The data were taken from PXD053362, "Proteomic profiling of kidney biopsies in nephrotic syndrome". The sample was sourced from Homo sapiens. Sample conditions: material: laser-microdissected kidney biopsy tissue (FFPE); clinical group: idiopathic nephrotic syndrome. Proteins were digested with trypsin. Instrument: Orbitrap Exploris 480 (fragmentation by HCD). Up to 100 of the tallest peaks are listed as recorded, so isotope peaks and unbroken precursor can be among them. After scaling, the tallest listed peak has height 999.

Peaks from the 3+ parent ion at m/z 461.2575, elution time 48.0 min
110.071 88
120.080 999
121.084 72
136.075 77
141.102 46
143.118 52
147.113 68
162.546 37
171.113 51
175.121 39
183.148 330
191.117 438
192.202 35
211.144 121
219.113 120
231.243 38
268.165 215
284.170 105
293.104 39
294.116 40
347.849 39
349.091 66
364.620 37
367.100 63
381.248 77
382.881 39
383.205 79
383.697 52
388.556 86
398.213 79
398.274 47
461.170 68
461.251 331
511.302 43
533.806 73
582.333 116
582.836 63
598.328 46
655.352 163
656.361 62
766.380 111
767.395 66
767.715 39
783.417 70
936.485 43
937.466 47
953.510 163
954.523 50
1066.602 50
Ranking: {"FAPLGLQGSINHK": "secure, 99%"}
Elemental formula: C63H100N18O17 | Mass error: -0.5 ppm | Share of listed intensity explained: 78% | Backbone bonds with an ion: 10 of 12 | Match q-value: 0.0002 | Protein's organism: Homo sapiens | Cleavage: one end was not made by the enzyme | Residues the ladder does not order: F1-A2, G5-L6
Assigned peaks: 147.11 [y1], 284.17 [y2], 398.21 [y3], 511.30 [y4], 598.33 [y5], 655.35 [y6], 783.42 [y7], 953.51 [y9], 1066.60 [y10], 533.81 [y10^2], 582.33 [y11^2], 388.56 [y11^3], 219.11 [b2], 766.38 [y7-17], 383.21 [y7-18^2], 383.70 [y7-17^2], 936.49 [y9-17], 767.40 [b8-17], 191.12 [a2], 143.12 [internal LG-28], 171.11 [internal LG], 183.15 [internal PL-28], 211.14 [internal PL], 268.17 [internal PLG], 381.25 [internal PLGL], 110.07 [immonium H], 120.08 [immonium F], 121.08 [immonium F+i], 582.84 [y11^2+i], 656.36 [y6+i]